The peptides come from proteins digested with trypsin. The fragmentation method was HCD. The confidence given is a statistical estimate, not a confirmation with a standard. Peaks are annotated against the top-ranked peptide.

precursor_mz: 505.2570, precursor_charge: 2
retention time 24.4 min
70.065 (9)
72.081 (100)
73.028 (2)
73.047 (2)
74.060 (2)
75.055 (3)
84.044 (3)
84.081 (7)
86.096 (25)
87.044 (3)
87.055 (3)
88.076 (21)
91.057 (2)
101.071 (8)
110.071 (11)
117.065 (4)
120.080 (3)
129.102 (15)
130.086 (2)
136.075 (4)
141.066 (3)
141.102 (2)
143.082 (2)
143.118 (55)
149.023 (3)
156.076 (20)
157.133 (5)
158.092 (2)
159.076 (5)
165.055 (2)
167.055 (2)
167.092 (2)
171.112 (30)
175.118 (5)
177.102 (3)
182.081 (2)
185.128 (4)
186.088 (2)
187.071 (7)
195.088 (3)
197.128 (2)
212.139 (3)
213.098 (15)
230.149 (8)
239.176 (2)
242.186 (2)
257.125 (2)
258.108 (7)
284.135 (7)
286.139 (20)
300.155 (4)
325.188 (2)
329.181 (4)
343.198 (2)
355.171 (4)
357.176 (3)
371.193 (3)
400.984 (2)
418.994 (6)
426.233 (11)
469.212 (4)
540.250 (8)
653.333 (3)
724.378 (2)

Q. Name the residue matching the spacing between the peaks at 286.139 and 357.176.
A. Spacing 71.037 -> alanine (A), residue mass 71.037.

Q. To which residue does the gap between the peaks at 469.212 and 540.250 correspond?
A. The residue matching the gap of 71.038 is alanine (A), residue mass 71.037.

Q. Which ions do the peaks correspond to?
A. 72.081 is imm(V), 86.096 is imm(L/I), 87.055 is imm(N), 110.071 is imm(H), 143.082 is internal-AA, 143.118 is a2+, 156.076 is y1+, 157.133 is internal-AL-CO, 158.092 is internal-AN-CO, 159.076 is internal-AD-CO, 171.112 is b2+, 185.128 is internal-AL, 186.088 is internal-AN, 187.071 is internal-AD, 195.088 is y2-H2O+, 213.098 is y2+, 257.125 is internal-ANA, 258.108 is internal-ADA, 284.135 is y3+, 286.139 is b3+, 300.155 is internal-DAL, 329.181 is a4+, 355.171 is y4+, 357.176 is b4+, 371.193 is internal-ADAL, 469.212 is y5+, 540.250 is y6+, 653.333 is y7+, 724.378 is y8+

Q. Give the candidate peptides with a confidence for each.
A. VADALANAAGH (confident, 99%)

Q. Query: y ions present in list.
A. y1, y2, y3, y4, y5, y6, y7 and y8.

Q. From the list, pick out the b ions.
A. b2, b3 and b4.

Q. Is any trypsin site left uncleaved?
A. Zero.

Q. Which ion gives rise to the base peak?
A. m/z 72.081 is identified as imm(V), representing the immonium ion of valine.